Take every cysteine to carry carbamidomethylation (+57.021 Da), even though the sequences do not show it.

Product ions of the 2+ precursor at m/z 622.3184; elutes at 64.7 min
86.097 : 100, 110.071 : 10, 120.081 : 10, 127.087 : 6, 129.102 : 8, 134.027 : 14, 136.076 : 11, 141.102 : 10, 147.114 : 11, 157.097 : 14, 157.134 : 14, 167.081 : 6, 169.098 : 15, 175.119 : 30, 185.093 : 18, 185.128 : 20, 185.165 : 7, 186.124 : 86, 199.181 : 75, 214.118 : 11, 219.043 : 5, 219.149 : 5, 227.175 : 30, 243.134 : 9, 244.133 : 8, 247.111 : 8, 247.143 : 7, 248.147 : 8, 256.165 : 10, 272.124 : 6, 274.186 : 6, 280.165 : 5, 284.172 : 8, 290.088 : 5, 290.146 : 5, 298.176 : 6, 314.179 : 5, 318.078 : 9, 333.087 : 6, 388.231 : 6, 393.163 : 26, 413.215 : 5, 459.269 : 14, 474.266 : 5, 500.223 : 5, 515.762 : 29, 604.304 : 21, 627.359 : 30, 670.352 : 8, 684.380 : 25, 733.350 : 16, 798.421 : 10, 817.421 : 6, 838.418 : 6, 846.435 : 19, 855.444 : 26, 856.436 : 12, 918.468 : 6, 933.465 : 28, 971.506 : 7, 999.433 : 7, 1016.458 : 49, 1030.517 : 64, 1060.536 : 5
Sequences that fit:
- NVPSLESQVDR: high
Modified residues: none; Chemical formula: C51H86N16O20; Calculated mass: 1242.6204 Da; Precursor error: +1.5 ppm; Matched intensity: 40%; Backbone bonds with an ion: 7 of 10; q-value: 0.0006; Species: Caenorhabditis elegans
Ions assigned: imm L/I = 86.097, y1 = 175.119, a2 = 186.124, b2 = 214.118, int. PSL-H2O = 280.165, y2 = 290.146, int. PSL = 298.176, y9^2 = 515.762, y5 = 604.304, y6 = 733.350, y7 = 846.435, y8 = 933.465, y9 = 1030.517
Further peaks fit a co-eluting peptide: LAAATFSGIEHK [z=2] - y1 = 147.114, b2 = 185.128, b3 = 256.165, y2 = 284.172, y3 = 413.215, y6 = 670.352, y7 = 817.421, y8 = 918.468

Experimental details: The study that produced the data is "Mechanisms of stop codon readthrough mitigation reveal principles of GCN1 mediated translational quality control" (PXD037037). Species listed for the study: Caenorhabditis elegans and Homo sapiens. The digesting enzyme was trypsin. Mass spectrometer Q Exactive HF, fragmentation HCD.